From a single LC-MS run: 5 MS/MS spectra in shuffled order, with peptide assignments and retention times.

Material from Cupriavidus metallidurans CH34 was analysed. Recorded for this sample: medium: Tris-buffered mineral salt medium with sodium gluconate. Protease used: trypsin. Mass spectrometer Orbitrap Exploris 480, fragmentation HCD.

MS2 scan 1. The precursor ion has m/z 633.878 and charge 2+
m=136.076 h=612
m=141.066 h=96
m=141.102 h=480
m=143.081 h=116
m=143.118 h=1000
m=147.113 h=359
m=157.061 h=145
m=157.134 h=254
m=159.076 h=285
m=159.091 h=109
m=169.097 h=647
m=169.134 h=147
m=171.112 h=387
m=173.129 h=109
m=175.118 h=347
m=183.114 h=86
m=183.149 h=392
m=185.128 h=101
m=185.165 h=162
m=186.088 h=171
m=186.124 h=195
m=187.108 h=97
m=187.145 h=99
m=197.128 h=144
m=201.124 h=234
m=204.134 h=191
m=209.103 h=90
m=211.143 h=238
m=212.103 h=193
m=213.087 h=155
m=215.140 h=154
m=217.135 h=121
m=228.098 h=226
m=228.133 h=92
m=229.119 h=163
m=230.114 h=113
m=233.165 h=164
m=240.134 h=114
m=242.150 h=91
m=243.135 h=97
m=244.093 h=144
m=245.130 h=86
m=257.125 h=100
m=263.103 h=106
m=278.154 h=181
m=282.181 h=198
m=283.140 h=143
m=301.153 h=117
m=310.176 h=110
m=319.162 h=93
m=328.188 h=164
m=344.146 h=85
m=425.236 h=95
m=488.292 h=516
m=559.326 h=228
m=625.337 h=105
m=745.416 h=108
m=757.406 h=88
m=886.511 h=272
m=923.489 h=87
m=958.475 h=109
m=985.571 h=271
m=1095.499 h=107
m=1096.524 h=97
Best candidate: APIVDLVAPLMK - 99%
Assigned peaks:
m=136.076 h=612 [n/a]
m=141.066 h=96 [n/a]
m=141.102 h=480 [a2]
m=143.081 h=116 [n/a]
m=143.118 h=1000 [n/a]
m=147.113 h=359 [y1]
m=157.061 h=145 [n/a]
m=157.134 h=254 [n/a]
m=159.076 h=285 [n/a]
m=159.091 h=109 [n/a]
m=169.097 h=647 [b2]
m=169.134 h=147 [n/a]
m=171.112 h=387 [n/a]
m=173.129 h=109 [n/a]
m=175.118 h=347 [n/a]
m=183.114 h=86 [n/a]
m=183.149 h=392 [n/a]
m=185.128 h=101 [n/a]
m=185.165 h=162 [n/a]
m=186.088 h=171 [n/a]
m=186.124 h=195 [n/a]
m=187.108 h=97 [n/a]
m=187.145 h=99 [n/a]
m=197.128 h=144 [n/a]
m=201.124 h=234 [n/a]
m=204.134 h=191 [n/a]
m=209.103 h=90 [n/a]
m=211.143 h=238 [n/a]
m=212.103 h=193 [n/a]
m=213.087 h=155 [n/a]
m=215.140 h=154 [n/a]
m=217.135 h=121 [n/a]
m=228.098 h=226 [n/a]
m=228.133 h=92 [n/a]
m=229.119 h=163 [n/a]
m=230.114 h=113 [n/a]
m=233.165 h=164 [n/a]
m=240.134 h=114 [n/a]
m=242.150 h=91 [n/a]
m=243.135 h=97 [n/a]
m=244.093 h=144 [n/a]
m=245.130 h=86 [n/a]
m=257.125 h=100 [n/a]
m=263.103 h=106 [n/a]
m=278.154 h=181 [y2]
m=282.181 h=198 [b3]
m=283.140 h=143 [n/a]
m=301.153 h=117 [n/a]
m=310.176 h=110 [n/a]
m=319.162 h=93 [n/a]
m=328.188 h=164 [int(IVD)]
m=344.146 h=85 [n/a]
m=425.236 h=95 [int(PIVD)]
m=488.292 h=516 [y4]
m=559.326 h=228 [y5]
m=625.337 h=105 [n/a]
m=745.416 h=108 [n/a]
m=757.406 h=88 [n/a]
m=886.511 h=272 [y8]
m=923.489 h=87 [n/a]
m=958.475 h=109 [n/a]
m=985.571 h=271 [y9]
m=1095.499 h=107 [n/a]
m=1096.524 h=97 [n/a]
RT: 131.9 min

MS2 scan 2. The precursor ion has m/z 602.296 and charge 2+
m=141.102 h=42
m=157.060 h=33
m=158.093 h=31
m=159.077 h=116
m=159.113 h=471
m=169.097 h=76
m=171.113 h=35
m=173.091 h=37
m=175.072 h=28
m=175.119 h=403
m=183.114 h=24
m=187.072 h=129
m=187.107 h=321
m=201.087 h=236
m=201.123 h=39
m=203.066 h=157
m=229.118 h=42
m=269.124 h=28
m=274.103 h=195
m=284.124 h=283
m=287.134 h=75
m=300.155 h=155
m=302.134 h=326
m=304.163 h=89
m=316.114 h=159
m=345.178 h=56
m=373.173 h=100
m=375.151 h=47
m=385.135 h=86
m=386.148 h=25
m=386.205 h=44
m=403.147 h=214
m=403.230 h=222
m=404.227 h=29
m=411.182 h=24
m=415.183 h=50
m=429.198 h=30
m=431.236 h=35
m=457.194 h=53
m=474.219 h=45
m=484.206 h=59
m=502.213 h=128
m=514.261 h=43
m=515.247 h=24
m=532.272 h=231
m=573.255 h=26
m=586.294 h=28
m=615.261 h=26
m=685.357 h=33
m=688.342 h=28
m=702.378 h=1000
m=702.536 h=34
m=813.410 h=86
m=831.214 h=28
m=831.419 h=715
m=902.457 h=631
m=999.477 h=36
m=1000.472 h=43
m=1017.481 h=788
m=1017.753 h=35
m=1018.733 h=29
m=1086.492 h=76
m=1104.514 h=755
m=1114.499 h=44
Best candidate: VSDAEVAEVER - 99%
Assigned peaks:
m=141.102 h=42 [n/a]
m=157.060 h=33 [n/a]
m=158.093 h=31 [y1-NH3]
m=159.077 h=116 [int(DA-CO)]
m=159.113 h=471 [a2]
m=169.097 h=76 [b2-H2O]
m=171.113 h=35 [int(VA)]
m=173.091 h=37 [int(AE-CO)]
m=175.072 h=28 [int(SD-CO)]
m=175.119 h=403 [y1]
m=183.114 h=24 [n/a]
m=187.072 h=129 [int(DA)]
m=187.107 h=321 [b2]
m=201.087 h=236 [int(AE)]
m=201.123 h=39 [int(EV-CO)]
m=203.066 h=157 [int(SD)]
m=229.118 h=42 [int(EV)]
m=269.124 h=28 [n/a]
m=274.103 h=195 [int(SDA)]
m=284.124 h=283 [b3-H2O]
m=287.134 h=75 [y2-NH3]
m=300.155 h=155 [int(AEV)]
m=302.134 h=326 [b3]
m=304.163 h=89 [y2]
m=316.114 h=159 [int(DAE)]
m=345.178 h=56 [a4]
m=373.173 h=100 [b4]
m=375.151 h=47 [n/a]
m=385.135 h=86 [n/a]
m=386.148 h=25 [n/a]
m=386.205 h=44 [y3-NH3]
m=403.147 h=214 [int(SDAE)]
m=403.230 h=222 [y3]
m=404.227 h=29 [n/a]
m=411.182 h=24 [n/a]
m=415.183 h=50 [int(DAEV)]
m=429.198 h=30 [int(EVAE)]
m=431.236 h=35 [n/a]
m=457.194 h=53 [n/a]
m=474.219 h=45 [a5]
m=484.206 h=59 [b5-H2O]
m=502.213 h=128 [b5]
m=514.261 h=43 [y4-H2O]
m=515.247 h=24 [y4-NH3]
m=532.272 h=231 [y4]
m=573.255 h=26 [n/a]
m=586.294 h=28 [n/a]
m=615.261 h=26 [n/a]
m=685.357 h=33 [y6-NH3]
m=688.342 h=28 [n/a]
m=702.378 h=1000 [y6]
m=702.536 h=34 [n/a]
m=813.410 h=86 [y7-H2O]
m=831.214 h=28 [n/a]
m=831.419 h=715 [y7]
m=902.457 h=631 [y8]
m=999.477 h=36 [y9-H2O]
m=1000.472 h=43 [y9-H2O 13C]
m=1017.481 h=788 [y9]
m=1017.753 h=35 [n/a]
m=1018.733 h=29 [n/a]
m=1086.492 h=76 [n/a]
m=1104.514 h=755 [y10]
m=1114.499 h=44 [n/a]
RT: 35.5 min

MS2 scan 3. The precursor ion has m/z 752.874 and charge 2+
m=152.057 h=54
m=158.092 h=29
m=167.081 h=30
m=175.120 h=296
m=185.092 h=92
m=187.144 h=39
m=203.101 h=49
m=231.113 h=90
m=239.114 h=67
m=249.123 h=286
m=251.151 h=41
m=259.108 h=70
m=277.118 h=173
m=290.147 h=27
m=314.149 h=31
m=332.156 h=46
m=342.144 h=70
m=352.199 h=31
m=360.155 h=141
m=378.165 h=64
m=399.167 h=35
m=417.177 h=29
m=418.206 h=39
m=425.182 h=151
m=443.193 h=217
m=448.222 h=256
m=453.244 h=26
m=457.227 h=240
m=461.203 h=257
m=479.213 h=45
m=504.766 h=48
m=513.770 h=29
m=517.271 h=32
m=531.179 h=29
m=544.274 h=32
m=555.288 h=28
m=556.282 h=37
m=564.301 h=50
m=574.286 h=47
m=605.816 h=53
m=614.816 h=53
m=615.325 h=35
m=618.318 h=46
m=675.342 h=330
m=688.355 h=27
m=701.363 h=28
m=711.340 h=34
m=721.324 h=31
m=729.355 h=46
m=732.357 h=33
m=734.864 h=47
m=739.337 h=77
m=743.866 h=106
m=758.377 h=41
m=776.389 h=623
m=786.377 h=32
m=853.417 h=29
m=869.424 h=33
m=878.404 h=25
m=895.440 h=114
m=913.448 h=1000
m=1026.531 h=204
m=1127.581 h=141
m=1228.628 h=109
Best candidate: EFTTIHTGTVQDR - 99%
Assigned peaks:
m=152.057 h=54 [n/a]
m=158.092 h=29 [y1-NH3]
m=167.081 h=30 [n/a]
m=175.120 h=296 [y1]
m=185.092 h=92 [int(TT-H2O)]
m=187.144 h=39 [n/a]
m=203.101 h=49 [int(TT)]
m=231.113 h=90 [n/a]
m=239.114 h=67 [int(HT)]
m=249.123 h=286 [a2]
m=251.151 h=41 [int(IH)]
m=259.108 h=70 [b2-H2O]
m=277.118 h=173 [b2]
m=290.147 h=27 [y2]
m=314.149 h=31 [n/a]
m=332.156 h=46 [n/a]
m=342.144 h=70 [n/a]
m=352.199 h=31 [int(TIH)]
m=360.155 h=141 [b3-H2O]
m=378.165 h=64 [b3]
m=399.167 h=35 [n/a]
m=417.177 h=29 [n/a]
m=418.206 h=39 [y3]
m=425.182 h=151 [n/a]
m=443.193 h=217 [n/a]
m=448.222 h=256 [y8-H2O++]
m=453.244 h=26 [int(TTIH)]
m=457.227 h=240 [y8++]
m=461.203 h=257 [b4-H2O]
m=479.213 h=45 [b4]
m=504.766 h=48 [y9-H2O++]
m=513.770 h=29 [y9++]
m=517.271 h=32 [y4]
m=531.179 h=29 [n/a]
m=544.274 h=32 [b10++]
m=555.288 h=28 [y10-H2O++]
m=556.282 h=37 [n/a]
m=564.301 h=50 [n/a]
m=574.286 h=47 [b5-H2O]
m=605.816 h=53 [y11-H2O++]
m=614.816 h=53 [y11++]
m=615.325 h=35 [n/a]
m=618.318 h=46 [y5]
m=675.342 h=330 [y6]
m=688.355 h=27 [y12++]
m=701.363 h=28 [a6]
m=711.340 h=34 [b6-H2O]
m=721.324 h=31 [n/a]
m=729.355 h=46 [b6]
m=732.357 h=33 [n/a]
m=734.864 h=47 [n/a]
m=739.337 h=77 [n/a]
m=743.866 h=106 [parent-H2O++]
m=758.377 h=41 [y7-H2O]
m=776.389 h=623 [y7]
m=786.377 h=32 [n/a]
m=853.417 h=29 [n/a]
m=869.424 h=33 [n/a]
m=878.404 h=25 [n/a]
m=895.440 h=114 [y8-H2O]
m=913.448 h=1000 [y8]
m=1026.531 h=204 [y9]
m=1127.581 h=141 [y10]
m=1228.628 h=109 [y11]
RT: 38.2 min

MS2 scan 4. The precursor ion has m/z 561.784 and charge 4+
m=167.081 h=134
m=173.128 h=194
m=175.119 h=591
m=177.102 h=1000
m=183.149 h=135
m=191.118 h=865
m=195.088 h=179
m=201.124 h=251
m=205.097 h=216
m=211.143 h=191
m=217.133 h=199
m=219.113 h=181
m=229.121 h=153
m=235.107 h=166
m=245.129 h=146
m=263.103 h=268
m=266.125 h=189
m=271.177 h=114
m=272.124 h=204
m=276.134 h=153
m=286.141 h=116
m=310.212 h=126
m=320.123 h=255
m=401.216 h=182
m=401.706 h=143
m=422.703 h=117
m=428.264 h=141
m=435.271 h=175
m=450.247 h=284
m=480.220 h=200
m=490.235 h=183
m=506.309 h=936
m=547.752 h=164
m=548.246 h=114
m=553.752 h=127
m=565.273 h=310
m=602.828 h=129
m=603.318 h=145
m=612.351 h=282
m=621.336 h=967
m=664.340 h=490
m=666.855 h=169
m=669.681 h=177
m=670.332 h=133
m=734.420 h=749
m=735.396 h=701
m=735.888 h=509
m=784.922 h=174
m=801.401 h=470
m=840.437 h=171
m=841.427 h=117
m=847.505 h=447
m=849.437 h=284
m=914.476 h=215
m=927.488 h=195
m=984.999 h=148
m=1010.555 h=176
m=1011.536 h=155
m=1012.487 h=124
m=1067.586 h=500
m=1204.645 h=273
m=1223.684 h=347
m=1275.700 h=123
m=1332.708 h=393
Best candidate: AGFDGVEVHGAHGYLLDAFLR - 99%
Assigned peaks:
m=167.081 h=134 [n/a]
m=173.128 h=194 [n/a]
m=175.119 h=591 [y1]
m=177.102 h=1000 [int(GF-CO)]
m=183.149 h=135 [n/a]
m=191.118 h=865 [int(AF-CO)]
m=195.088 h=179 [int(HG)]
m=201.124 h=251 [int(VE-CO)]
m=205.097 h=216 [int(GF)]
m=211.143 h=191 [n/a]
m=217.133 h=199 [n/a]
m=219.113 h=181 [int(AF)]
m=229.121 h=153 [int(VE)]
m=235.107 h=166 [int(FD-CO)]
m=245.129 h=146 [n/a]
m=263.103 h=268 [int(FD)]
m=266.125 h=189 [int(HGA)]
m=271.177 h=114 [y2-NH3]
m=272.124 h=204 [int(DGV)]
m=276.134 h=153 [b3]
m=286.141 h=116 [int(GVE)]
m=310.212 h=126 [n/a]
m=320.123 h=255 [int(GFD)]
m=401.216 h=182 [n/a]
m=401.706 h=143 [n/a]
m=422.703 h=117 [n/a]
m=428.264 h=141 [n/a]
m=435.271 h=175 [y3]
m=450.247 h=284 [n/a]
m=480.220 h=200 [n/a]
m=490.235 h=183 [n/a]
m=506.309 h=936 [y4]
m=547.752 h=164 [n/a]
m=548.246 h=114 [n/a]
m=553.752 h=127 [n/a]
m=565.273 h=310 [n/a]
m=602.828 h=129 [y10++]
m=603.318 h=145 [y5-H2O]
m=612.351 h=282 [n/a]
m=621.336 h=967 [y5]
m=664.340 h=490 [n/a]
m=666.855 h=169 [y12++]
m=669.681 h=177 [n/a]
m=670.332 h=133 [n/a]
m=734.420 h=749 [y6]
m=735.396 h=701 [n/a]
m=735.888 h=509 [n/a]
m=784.922 h=174 [y14++]
m=801.401 h=470 [n/a]
m=840.437 h=171 [y15-H2O++]
m=841.427 h=117 [n/a]
m=847.505 h=447 [y7]
m=849.437 h=284 [y15++]
m=914.476 h=215 [n/a]
m=927.488 h=195 [y17++]
m=984.999 h=148 [y18++]
m=1010.555 h=176 [y8]
m=1011.536 h=155 [n/a]
m=1012.487 h=124 [n/a]
m=1067.586 h=500 [y9]
m=1204.645 h=273 [y10]
m=1223.684 h=347 [n/a]
m=1275.700 h=123 [y11]
m=1332.708 h=393 [y12]
RT: 119.2 min

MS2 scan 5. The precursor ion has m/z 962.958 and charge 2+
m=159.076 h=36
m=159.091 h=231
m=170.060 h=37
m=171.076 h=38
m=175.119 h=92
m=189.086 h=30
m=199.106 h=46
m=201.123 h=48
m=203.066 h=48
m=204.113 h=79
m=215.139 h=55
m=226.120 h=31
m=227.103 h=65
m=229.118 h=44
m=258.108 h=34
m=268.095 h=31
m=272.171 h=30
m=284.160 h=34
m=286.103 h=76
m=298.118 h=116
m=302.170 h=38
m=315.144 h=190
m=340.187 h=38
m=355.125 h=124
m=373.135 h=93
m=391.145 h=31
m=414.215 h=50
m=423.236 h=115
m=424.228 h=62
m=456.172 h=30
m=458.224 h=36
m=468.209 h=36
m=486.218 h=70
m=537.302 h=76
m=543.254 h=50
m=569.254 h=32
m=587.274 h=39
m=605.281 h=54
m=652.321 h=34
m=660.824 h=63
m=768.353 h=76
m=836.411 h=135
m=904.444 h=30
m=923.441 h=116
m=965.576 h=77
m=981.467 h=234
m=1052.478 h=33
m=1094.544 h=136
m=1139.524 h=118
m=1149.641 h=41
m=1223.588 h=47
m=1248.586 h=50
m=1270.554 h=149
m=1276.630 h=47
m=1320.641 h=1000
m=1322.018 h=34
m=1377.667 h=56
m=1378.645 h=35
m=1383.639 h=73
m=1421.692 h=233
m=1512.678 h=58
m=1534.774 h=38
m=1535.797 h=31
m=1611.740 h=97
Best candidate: DSTSLTPELGGVTEDFTR - 99%
Assigned peaks:
m=159.076 h=36 [n/a]
m=159.091 h=231 [n/a]
m=170.060 h=37 [n/a]
m=171.076 h=38 [int(ST-H2O)]
m=175.119 h=92 [y1]
m=189.086 h=30 [int(ST)]
m=199.106 h=46 [int(TP)]
m=201.123 h=48 [int(SL)]
m=203.066 h=48 [b2]
m=204.113 h=79 [n/a]
m=215.139 h=55 [int(LT)]
m=226.120 h=31 [n/a]
m=227.103 h=65 [int(PE)]
m=229.118 h=44 [n/a]
m=258.108 h=34 [n/a]
m=268.095 h=31 [n/a]
m=272.171 h=30 [n/a]
m=284.160 h=34 [int(TSL-H2O)]
m=286.103 h=76 [b3-H2O]
m=298.118 h=116 [n/a]
m=302.170 h=38 [int(TSL)]
m=315.144 h=190 [n/a]
m=340.187 h=38 [int(PEL)]
m=355.125 h=124 [n/a]
m=373.135 h=93 [b4-H2O]
m=391.145 h=31 [b4]
m=414.215 h=50 [n/a]
m=423.236 h=115 [y3]
m=424.228 h=62 [n/a]
m=456.172 h=30 [n/a]
m=458.224 h=36 [n/a]
m=468.209 h=36 [n/a]
m=486.218 h=70 [b5-H2O]
m=537.302 h=76 [n/a]
m=543.254 h=50 [n/a]
m=569.254 h=32 [n/a]
m=587.274 h=39 [b6-H2O]
m=605.281 h=54 [b6]
m=652.321 h=34 [n/a]
m=660.824 h=63 [y12++]
m=768.353 h=76 [y6]
m=836.411 h=135 [n/a]
m=904.444 h=30 [n/a]
m=923.441 h=116 [n/a]
m=965.576 h=77 [n/a]
m=981.467 h=234 [y9]
m=1052.478 h=33 [n/a]
m=1094.544 h=136 [y10]
m=1139.524 h=118 [n/a]
m=1149.641 h=41 [n/a]
m=1223.588 h=47 [y11]
m=1248.586 h=50 [n/a]
m=1270.554 h=149 [n/a]
m=1276.630 h=47 [n/a]
m=1320.641 h=1000 [y12]
m=1322.018 h=34 [n/a]
m=1377.667 h=56 [n/a]
m=1378.645 h=35 [n/a]
m=1383.639 h=73 [n/a]
m=1421.692 h=233 [y13]
m=1512.678 h=58 [n/a]
m=1534.774 h=38 [y14]
m=1535.797 h=31 [n/a]
m=1611.740 h=97 [n/a]
Probably co-isolated: WQVEIMSESPSDLGGYK, 2+, precursor 963.45. Ions: b2 315.144, b3 414.215, y5 537.302, b4 543.254, y8 836.411, y9 923.441, y11 1139.524, y12 1270.554, y13 1383.639
RT: 104.4 min